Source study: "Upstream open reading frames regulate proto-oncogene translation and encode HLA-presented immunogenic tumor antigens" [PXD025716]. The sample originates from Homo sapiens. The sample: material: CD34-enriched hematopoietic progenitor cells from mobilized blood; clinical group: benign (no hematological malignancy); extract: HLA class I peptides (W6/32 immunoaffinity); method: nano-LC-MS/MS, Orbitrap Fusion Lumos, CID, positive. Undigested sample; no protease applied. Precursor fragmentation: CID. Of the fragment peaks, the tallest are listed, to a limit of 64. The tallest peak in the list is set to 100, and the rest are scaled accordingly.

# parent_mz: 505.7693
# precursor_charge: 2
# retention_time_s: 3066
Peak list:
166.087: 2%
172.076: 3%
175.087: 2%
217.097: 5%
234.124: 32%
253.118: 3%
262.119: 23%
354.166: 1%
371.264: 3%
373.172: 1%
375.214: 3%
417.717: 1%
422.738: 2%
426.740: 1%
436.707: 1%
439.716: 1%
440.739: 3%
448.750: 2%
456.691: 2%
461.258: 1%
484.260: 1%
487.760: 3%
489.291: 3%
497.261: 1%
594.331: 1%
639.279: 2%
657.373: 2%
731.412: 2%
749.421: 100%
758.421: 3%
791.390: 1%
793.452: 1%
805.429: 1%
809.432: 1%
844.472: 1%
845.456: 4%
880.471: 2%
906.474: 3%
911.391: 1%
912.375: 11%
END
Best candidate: NFPKVATSF, very high, 99%
Mods: none
Theoretical neutral mass: 1009.5233 Da
Backbone bonds with an ion: 5 of 8
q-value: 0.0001
Protein: Pogo transposable element with ZNF domain (POGZ, Q7Z3K3)
Residues whose order the peaks leave open: P3-A6
Annotated peaks: {"166.087": "y1", "234.124": "a2", "253.118": "y2", "262.119": "b2", "354.166": "y3", "375.214": "y7++", "448.750": "y8++", "497.261": "precursor-NH3++", "657.373": "b6", "731.412": "y7-H2O", "749.421": "y7", "758.421": "b7", "845.456": "b8"}